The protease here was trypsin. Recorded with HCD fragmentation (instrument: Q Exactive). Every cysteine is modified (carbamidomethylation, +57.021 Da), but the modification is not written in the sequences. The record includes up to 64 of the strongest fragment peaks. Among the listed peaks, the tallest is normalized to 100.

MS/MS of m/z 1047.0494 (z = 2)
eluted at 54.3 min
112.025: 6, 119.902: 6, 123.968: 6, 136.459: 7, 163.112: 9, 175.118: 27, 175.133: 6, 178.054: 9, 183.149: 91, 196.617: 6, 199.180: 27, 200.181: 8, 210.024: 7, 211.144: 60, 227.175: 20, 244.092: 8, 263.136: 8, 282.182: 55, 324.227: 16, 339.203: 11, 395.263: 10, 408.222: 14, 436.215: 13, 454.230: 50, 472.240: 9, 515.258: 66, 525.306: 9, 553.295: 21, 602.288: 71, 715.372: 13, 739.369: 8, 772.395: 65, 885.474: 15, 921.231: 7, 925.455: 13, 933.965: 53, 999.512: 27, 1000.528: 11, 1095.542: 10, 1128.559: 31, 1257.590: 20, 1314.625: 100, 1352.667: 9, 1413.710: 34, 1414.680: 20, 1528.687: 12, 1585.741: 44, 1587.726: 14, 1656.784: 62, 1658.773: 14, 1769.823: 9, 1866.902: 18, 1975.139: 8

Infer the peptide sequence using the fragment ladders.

The 2+ precursor ion, m/z 1047.0494, has neutral mass 2092.084 Da.

y series read C-terminus first; origin at water plus a proton (19.018):
y1 175.118: +156.100 = R
y ion 515.258: +340.140 = a gap, not read here
y ion 602.288: +87.030 = S
y ion 715.372: +113.084 = L/I
y ion 772.395: +57.023 = G
y ion 885.474: +113.079 = L/I
y ion 999.512: +114.038 = N
y ion 1128.559: +129.047 = E
y ion 1257.590: +129.031 = E
y ion 1314.625: +57.035 = G
y ion 1413.710: +99.085 = V
y ion 1585.741: +172.031 = possibly D + G (order not shown)
y ion 1656.784: +71.043 = A
y ion 1866.902: +210.118 = possibly L/I + P (order not shown)
Interval from the last y ion to the full peptide (MH+): 226.19 = a gap, not read here

Beginning at a proton (1.007), read the b ions from the N-terminus:
b2 227.175: +226.168 = perhaps L/I + L/I
b3 324.227: +97.052 = P

Between the cleavages of b 324.227 and y 1656.784, by the precursor mass: 113.09 = L/I

These singly charged ions give only part of the sequence: [226.168]PLA[172.031]VGEENLGLS[340.140]R. Leu and Ile weigh the same, so both are written L.

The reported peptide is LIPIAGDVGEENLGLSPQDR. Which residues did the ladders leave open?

226.168 = LI (calculated 226.168)
172.031 = GD (calculated 172.048)
340.140 = PQD (calculated 340.138)
Calculated mass 2092.080 Da; observed 2092.084 Da.

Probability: 99%
Annotation: y1 at 175.118, internal-IP-CO at 183.149, a2 at 199.180, a2 13C at 200.181, internal-IP at 211.144, b2 at 227.175, internal-EN at 244.092, internal-PIA at 282.182, b3 at 324.227, internal-PIAG at 339.203, internal-IPIA at 395.263, internal-PIAGD at 454.230, y4 at 515.258, internal-PIAGDV at 553.295, y5 at 602.288, y6 at 715.372, y7 at 772.395, y8 at 885.474, y18-NH3²⁺ at 925.455, y18²⁺ at 933.965, y9 at 999.512, y10 at 1128.559, y11 at 1257.590, y12 at 1314.625, y13 at 1413.710, y15 at 1585.741, y16 at 1656.784, y18 at 1866.902